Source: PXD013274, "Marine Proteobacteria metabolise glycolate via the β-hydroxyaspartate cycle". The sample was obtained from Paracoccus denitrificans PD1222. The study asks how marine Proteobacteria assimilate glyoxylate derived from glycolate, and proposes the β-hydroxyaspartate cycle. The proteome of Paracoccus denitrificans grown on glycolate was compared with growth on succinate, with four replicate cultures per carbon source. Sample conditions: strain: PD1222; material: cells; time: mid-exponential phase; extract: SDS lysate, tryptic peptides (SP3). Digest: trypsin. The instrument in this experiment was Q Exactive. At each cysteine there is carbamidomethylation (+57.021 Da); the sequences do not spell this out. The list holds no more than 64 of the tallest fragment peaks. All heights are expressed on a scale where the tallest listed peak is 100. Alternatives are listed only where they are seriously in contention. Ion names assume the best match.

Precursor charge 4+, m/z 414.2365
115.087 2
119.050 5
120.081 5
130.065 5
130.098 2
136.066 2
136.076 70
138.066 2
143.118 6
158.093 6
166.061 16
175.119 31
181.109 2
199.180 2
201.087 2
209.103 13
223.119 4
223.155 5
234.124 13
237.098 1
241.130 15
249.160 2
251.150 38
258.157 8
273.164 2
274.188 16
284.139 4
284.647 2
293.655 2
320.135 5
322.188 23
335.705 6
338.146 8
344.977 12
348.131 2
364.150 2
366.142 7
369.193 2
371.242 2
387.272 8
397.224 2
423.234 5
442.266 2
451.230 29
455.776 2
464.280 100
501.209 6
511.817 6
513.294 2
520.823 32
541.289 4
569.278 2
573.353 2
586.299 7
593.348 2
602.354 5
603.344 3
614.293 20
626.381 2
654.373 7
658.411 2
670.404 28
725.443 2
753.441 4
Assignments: y1 175.119, y2 274.188, y3 387.272, y4 573.353, y5 670.404, y5^2 335.705, y7^2 464.280, y8^2 520.823, y9^2 602.354, b2 251.150, b3 322.188, b4 451.230, b5 614.293, b9^2 541.289, y1-17 158.093, y8-18^2 511.817, y9-18^2 593.348, a2 223.155, a4 423.234, a5 586.299, internal HA-28 181.109, internal AE 201.087, internal HA 209.103, internal TR 258.157, internal PW 284.139, internal HAE-18 320.135, internal HAE 338.146, internal AEY 364.150, internal LTR 371.242, internal PWL 397.224, internal HAEY 501.209, Imm-Y 136.076
Leading candidate: IHAEYLTRPWLVR
Est. probability: 99%
Mods: none | Matched intensity: 78% | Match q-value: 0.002 | Protein: Capsule polysaccharide biosynthesis (Pden_3555, A1B7Y1) | Organism: Paracoccus denitrificans | Observed mass: 1652.917 Da | Stretches of unproven order: I1-H2, T7-R8